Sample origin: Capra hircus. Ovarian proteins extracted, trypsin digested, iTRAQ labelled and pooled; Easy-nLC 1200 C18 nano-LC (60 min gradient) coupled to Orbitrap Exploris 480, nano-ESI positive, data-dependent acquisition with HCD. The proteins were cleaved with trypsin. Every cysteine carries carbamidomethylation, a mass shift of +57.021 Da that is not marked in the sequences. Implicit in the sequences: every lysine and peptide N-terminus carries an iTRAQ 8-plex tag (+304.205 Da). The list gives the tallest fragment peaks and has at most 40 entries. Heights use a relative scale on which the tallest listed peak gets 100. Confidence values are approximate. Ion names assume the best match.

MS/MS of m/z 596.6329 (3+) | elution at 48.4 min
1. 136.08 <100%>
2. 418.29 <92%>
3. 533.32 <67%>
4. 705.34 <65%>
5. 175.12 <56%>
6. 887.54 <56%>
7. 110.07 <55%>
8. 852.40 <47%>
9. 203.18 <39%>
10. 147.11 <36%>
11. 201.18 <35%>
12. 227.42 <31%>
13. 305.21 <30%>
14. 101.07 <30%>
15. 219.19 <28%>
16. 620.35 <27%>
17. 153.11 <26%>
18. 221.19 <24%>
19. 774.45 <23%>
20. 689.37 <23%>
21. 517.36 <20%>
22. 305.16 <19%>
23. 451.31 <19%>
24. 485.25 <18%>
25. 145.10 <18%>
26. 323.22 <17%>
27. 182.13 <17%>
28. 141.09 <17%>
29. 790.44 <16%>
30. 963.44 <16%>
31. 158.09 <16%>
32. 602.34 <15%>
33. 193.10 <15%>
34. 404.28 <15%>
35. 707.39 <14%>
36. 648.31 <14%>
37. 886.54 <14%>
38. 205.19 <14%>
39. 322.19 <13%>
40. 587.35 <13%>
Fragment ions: 101.07 Imm-Q, 136.08 Imm-Y, 158.09 y1-NH3, 175.12 y1, 305.16 y2-NH3, 322.19 y2, 418.29 b1, 485.25 y3, 533.32 b2, 602.34 b3-H2O, 620.35 b3, 648.31 y4, 689.37 b4-H2O, 705.34 y5, 707.39 b4, 852.40 y6, 963.44 y7-NH3
ID: LDSSTQFGYYFR (confidence 0.99)
Formula: C76[13C]7H118N19[15N]O24
Calculated monoisotopic mass: 1786.8833 Da
Error: -3.6 ppm
Share of listed intensity explained: 52%
Bond coverage: 10 of 11
Observed mass: 1786.877 Da
Stretches of unproven order: T5-Q6